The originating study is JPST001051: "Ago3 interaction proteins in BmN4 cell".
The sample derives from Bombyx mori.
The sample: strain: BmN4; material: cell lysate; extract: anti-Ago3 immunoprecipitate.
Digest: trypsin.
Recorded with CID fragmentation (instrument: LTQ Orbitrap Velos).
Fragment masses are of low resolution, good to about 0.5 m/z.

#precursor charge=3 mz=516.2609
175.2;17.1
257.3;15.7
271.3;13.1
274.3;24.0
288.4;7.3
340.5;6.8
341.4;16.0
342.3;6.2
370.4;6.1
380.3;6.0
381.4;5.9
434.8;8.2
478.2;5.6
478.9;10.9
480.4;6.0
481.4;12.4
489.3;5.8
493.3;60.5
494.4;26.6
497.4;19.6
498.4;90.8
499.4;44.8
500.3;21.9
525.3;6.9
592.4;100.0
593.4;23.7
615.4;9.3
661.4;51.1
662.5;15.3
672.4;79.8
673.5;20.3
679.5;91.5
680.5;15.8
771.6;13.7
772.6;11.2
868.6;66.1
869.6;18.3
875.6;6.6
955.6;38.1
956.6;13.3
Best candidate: HQNIVSPVGDSHEK, secure, 99%
PTMs: none | Chemical formula: C65H103N21O23 | Monoisotopic mass: 1545.7536 Da | Precursor mass error: +4.7 ppm | Intensity explained: 65% | Bond coverage: 6 of 13 | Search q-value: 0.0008 | Order not fixed by the main ion series: H1-N3, P7-V8, D10-K14
Peak annotations: 592.4 (b5), 679.5 (b6), 672.4 (y6), 868.6 (y8), 493.3 (b4), 661.4 (b6-18), 955.6 (y9), 494.4 (b4 M+1), 593.4 (b5 M+1), 673.5 (y6 M+1), 869.6 (y8 M+1), 680.5 (b6 M+1), 662.5 (b6-18 M+1), 956.6 (y9 M+1), 615.4 (y5), 434.8 (y8^2), 340.5 (b6^2), 875.6 (b8), 380.3 (b3), 478.2 (y9^2)